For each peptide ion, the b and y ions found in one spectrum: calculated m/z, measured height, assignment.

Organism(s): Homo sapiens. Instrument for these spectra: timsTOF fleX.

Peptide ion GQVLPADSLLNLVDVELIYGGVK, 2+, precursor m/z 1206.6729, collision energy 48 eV
878.498 <27> = y8
881.473 <10> = b9
977.567 <46> = y9
994.557 <100> = b10
1092.594 <44> = y10
1108.600 <60> = b11
1191.662 <29> = y11
1221.684 <49> = b12

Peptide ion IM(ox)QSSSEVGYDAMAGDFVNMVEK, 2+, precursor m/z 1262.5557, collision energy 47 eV
620.307 <11> = y5
878.392 <11> = b8
935.414 <28> = b9
981.471 <100> = y8
1038.492 <44> = y9
1109.530 <69> = y10

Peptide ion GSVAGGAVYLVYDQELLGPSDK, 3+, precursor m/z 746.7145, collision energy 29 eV
599.315 <25> = b8
858.457 <53> = y8
875.462 <14> = b10
933.978 <70> = y17^2
962.489 <100> = y18^2
974.531 <12> = b11
986.515 <54> = y9
998.007 <63> = y19^2
1101.542 <60> = y10

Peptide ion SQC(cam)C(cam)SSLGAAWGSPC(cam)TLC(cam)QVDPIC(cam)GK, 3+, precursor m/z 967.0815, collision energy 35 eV
774.354 <43> = y13^2
817.870 <68> = y14^2
823.307 <72> = b7
846.381 <96> = y15^2
880.329 <23> = b8
916.456 <48> = y8
939.421 <51> = y16^2
951.366 <39> = b9
974.939 <100> = y17^2
1010.458 <52> = y18^2
1022.403 <52> = b10
1038.969 <48> = y19^2
1076.486 <27> = y9
1208.482 <26> = b11

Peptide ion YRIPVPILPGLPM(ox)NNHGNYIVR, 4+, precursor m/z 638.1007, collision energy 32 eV
799.399 <85> = y14^2
839.514 <58> = b7
858.458 <39> = y7
943.509 <78> = b17^2
952.598 <81> = b8
961.009 <37> = y17^2
972.501 <100> = y8
1000.530 <57> = b18^2
1086.544 <52> = y9
1106.672 <54> = b10